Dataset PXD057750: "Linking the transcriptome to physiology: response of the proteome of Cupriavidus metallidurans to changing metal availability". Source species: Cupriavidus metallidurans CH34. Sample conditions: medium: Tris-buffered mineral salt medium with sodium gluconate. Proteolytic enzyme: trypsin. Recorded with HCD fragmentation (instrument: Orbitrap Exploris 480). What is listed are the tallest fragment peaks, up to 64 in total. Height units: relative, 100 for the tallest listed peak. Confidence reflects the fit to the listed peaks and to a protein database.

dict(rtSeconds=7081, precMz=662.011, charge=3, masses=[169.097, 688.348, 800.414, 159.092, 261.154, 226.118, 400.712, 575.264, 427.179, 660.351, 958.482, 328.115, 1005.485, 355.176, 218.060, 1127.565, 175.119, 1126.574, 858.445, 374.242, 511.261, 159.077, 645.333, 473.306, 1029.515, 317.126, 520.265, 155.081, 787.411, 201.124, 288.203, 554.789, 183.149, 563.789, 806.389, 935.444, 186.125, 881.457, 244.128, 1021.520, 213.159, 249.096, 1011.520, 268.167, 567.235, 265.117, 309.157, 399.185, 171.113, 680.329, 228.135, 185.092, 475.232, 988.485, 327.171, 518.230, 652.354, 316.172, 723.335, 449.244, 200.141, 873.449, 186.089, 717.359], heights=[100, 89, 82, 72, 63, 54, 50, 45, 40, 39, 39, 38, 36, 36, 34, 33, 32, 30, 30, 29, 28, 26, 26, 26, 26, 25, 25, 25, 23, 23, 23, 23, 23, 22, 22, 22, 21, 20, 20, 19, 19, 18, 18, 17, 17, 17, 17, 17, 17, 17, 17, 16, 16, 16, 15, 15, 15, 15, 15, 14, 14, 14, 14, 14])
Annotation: 261.15 y2+, 374.24 y3+, 473.31 y4+, 800.41 y7+, 400.71 y7++, 958.48 y9+, 1029.52 y10+, 1126.57 y11+, 563.79 y11++, 169.10 b2+, 355.18 b3+, 518.23 b4+, 575.26 b5+, 688.35 b6+, 787.41 b7+, 858.45 b8+, 244.13 y2-NH3+, 1011.52 y10-H2O+, 554.79 y11-H2O++, 660.35 a6+, 159.08 int GT, 171.11 int GL, 200.14 int IN-CO, 213.16 int LV, 226.12 int PAG, 228.14 int IN, 268.17 int VAP, 328.12 int PDD, 427.18 int PDDV, 159.09 immonium W
First choice: PAWYGLVAPAGTPDDVINK (99%)
Modified residues: none; Theoretical neutral mass: 1983.0102 Da; Intensity explained: 61%; Bonds covered: 13 of 18; Specificity: one end was not made by the enzyme; Residues whose order the peaks leave open: P1-A2, G11-T12, P13-D15, N18-K19